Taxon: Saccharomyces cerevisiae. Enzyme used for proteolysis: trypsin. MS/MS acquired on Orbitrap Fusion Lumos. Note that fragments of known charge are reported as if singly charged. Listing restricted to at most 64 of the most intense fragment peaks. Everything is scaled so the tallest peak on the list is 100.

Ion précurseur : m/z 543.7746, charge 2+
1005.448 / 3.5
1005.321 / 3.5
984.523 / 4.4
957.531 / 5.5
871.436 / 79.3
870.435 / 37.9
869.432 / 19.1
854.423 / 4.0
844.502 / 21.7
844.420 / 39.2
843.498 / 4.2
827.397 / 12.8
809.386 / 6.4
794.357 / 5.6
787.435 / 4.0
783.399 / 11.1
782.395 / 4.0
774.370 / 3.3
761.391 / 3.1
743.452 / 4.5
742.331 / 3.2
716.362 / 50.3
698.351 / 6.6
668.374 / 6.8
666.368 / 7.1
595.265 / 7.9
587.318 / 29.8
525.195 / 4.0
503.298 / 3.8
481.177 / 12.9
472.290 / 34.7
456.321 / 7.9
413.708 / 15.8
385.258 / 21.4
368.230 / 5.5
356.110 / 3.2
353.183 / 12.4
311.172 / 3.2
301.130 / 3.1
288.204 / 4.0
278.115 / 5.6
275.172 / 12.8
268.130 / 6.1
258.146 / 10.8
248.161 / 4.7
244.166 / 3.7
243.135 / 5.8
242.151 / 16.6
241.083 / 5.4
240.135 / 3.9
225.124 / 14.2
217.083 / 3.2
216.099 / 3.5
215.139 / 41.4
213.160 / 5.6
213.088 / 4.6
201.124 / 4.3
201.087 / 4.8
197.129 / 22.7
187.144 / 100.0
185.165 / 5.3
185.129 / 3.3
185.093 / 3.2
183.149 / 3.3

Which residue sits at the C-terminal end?
Arginine (R).

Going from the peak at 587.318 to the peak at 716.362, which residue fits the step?
Difference 129.044, in line with glutamate (E) (residue mass 129.043).

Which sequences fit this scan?
ELQEDSPIR (99%)

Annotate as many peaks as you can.
y2+ +IR	288.204
y3+ +P	385.258
y4+ +S	472.290
y5+ +D	587.318
y6+ +E	716.362
y7+ +Q	844.420
b2+ +EL	243.135
y3-NH3+	368.230
y6-H2O+	698.351
y7-NH3+	827.397
y7-H2O++	413.708
b2-H2O+	225.124
b3-H2O+	353.183
a2+	215.139

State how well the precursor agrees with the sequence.
Error in ppm: -0.6 (calculated m/z 543.7749).

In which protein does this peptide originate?
ATPase histone chaperone YTA7 (YTA7, P40340), residues 254 to 262.

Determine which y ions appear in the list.
y2, y3, y4, y5, y6 and y7.

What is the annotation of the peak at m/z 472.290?
m/z 472.290, ion y4+, the last 4 residues (SPIR), charge 1+.